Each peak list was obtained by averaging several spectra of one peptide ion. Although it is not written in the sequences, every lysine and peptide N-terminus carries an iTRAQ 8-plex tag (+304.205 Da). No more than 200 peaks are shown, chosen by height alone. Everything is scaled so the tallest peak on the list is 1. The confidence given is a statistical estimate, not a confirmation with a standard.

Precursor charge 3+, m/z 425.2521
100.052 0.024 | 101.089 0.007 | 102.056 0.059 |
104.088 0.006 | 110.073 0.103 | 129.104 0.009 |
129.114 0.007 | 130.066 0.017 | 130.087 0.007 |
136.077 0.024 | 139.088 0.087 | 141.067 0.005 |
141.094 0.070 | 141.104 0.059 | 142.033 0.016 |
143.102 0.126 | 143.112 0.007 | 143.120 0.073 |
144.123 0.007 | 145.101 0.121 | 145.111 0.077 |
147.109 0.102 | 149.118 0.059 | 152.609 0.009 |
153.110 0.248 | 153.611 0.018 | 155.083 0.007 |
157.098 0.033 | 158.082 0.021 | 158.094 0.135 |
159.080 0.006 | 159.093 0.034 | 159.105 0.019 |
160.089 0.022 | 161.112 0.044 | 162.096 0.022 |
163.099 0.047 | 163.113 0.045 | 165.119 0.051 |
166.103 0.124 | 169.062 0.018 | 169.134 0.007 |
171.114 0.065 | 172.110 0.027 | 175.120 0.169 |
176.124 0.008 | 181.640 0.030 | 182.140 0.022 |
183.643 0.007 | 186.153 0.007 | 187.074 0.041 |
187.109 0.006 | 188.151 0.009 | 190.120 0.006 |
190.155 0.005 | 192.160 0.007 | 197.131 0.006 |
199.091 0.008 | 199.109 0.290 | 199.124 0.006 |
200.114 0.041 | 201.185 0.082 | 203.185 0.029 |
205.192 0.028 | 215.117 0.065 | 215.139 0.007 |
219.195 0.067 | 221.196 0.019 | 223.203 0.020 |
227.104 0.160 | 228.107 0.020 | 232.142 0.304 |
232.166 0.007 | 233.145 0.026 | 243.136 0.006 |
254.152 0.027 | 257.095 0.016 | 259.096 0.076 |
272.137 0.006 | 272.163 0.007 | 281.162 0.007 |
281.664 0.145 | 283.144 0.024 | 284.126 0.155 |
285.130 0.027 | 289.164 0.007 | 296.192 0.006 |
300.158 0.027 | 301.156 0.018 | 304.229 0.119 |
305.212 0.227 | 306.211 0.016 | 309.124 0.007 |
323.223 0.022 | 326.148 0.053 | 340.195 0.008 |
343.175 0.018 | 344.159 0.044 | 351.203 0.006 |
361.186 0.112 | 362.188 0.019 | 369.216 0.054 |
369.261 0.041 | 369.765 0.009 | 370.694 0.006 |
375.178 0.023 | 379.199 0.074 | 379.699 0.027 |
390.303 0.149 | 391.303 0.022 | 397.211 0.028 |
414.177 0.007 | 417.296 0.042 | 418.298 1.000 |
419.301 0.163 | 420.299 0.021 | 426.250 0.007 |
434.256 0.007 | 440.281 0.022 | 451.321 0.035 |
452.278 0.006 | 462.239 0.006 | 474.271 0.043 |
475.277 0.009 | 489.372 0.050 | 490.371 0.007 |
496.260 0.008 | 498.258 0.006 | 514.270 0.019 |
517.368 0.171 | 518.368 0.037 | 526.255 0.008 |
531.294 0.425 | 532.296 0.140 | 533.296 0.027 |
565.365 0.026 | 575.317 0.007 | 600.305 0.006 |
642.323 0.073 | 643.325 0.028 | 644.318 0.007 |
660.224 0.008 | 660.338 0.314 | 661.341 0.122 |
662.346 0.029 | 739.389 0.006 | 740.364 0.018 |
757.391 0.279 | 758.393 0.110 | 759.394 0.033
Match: LVPEGIEGR
How sure: 99%
Runners-up: none close
Elemental formula: C49[13C]7H96N15[15N]O17
Theoretical neutral mass: 1272.7345 Da
Backbone bonds with an ion: 8 of 8
From protein: Inosine-5'-monophosphate dehydrogenase (guaB, P0ADG7)
Residues: 412-420
Species: Escherichia coli
Residues the ladder does not order: none
Peak annotations: 102.056 -> immonium E | 129.114 -> immonium R | 143.120 -> GI-CO internal | 144.123 -> GI-CO internal isotope | 158.094 -> y1-NH3 | 159.080 -> EG-CO internal | 169.062 -> EG-H2O internal | 169.134 -> VP-CO internal | 171.114 -> GI internal | 175.120 -> y1 | 176.124 -> y1 isotope | 187.074 -> EG internal | 197.131 -> VP internal | 199.109 -> PE-CO internal | 200.114 -> PE-CO internal isotope | 215.117 -> y2-NH3 | 215.139 -> IE-CO internal | 227.104 -> PE internal | 228.107 -> PE internal isotope | 232.142 -> y2 | 233.145 -> y2 isotope | 243.136 -> IE internal | 284.126 -> PEG internal | 285.130 -> PEG internal isotope | 300.158 -> EGI internal | 305.212 -> tag ion | 306.211 -> tag ion isotope | 343.175 -> y3-H2O | 344.159 -> y3-NH3 | 361.186 -> y3 | 362.188 -> y3 isotope | 379.199 -> y7 2+ | 379.699 -> y7 2+ isotope | 390.303 -> a1 | 391.303 -> a1 isotope | 397.211 -> PEGI internal | 418.298 -> b1 | 419.301 -> b1 isotope | 420.299 -> b1 2nd isotope | 474.271 -> y4 | 475.277 -> y4 isotope | 489.372 -> a2 | 490.371 -> a2 isotope | 514.270 -> y5-NH3 | 517.368 -> b2 | 518.368 -> b2 isotope | 526.255 -> PEGIE internal | 531.294 -> y5 | 532.296 -> y5 isotope | 533.296 -> y5 2nd isotope | 642.323 -> y6-H2O | 643.325 -> y6-H2O isotope | 644.318 -> y6-H2O 2nd isotope | 660.338 -> y6 | 661.341 -> y6 isotope | 662.346 -> y6 2nd isotope | 740.364 -> y7-NH3 | 757.391 -> y7 | 758.393 -> y7 isotope | 759.394 -> y7 2nd isotope

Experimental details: Organism: Escherichia coli. Fragmentation = HCD.